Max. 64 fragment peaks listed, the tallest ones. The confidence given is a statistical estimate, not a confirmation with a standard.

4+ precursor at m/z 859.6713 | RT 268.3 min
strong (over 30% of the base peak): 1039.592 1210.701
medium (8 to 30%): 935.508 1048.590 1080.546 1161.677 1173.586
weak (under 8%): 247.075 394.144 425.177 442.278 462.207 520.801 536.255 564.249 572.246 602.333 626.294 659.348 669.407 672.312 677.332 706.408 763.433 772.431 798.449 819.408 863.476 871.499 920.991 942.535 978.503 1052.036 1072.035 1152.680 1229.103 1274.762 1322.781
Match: EAGANFVIC(cam)QWGFDDEANHLLLHENIPAVR
ID confidence: very high, 99%
Modifications: carbamidomethylation on C9
Theoretical neutral mass: 3434.6466 Da
Share of listed intensity explained: 41%
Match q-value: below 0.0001
Organism: Toxoplasma gondii
Labelled peaks: 442.278 y4+, 669.407 y6+, 798.449 y7+, 935.508 y8+, 1048.590 y9+, 1161.677 y10+, 1274.762 y11+, 706.408 y12++, 763.433 y13++, 863.476 y15++, 920.991 y16++, 978.503 y17++, 1052.036 y18++, 1080.546 y19++, 1173.586 y20++, 1072.035 y19-NH3++, 1229.103 y21-NH3++, 425.177 b5-H2O+, 572.246 b6-H2O+

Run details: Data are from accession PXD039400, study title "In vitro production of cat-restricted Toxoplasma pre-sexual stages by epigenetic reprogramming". The study covers Homo sapiens and Toxoplasma gondii RH. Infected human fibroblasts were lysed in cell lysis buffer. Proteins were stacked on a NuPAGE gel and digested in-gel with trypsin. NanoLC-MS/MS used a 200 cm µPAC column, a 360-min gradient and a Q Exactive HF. Sample details: strain: RH AP2XII-1 mAID / AP2XI-2 mAID; material: infected human foreskin fibroblast cells; genotype: AP2XII-1 and AP2XI-2 conditional double knockdown (auxin-inducible degron); treatment: indole-3-acetic acid (AP2 depletion); time: 48 h; medium: DMEM with 10% fetal bovine serum. Cleaved with trypsin. The mass spectrometer used for acquisition was Q Exactive HF.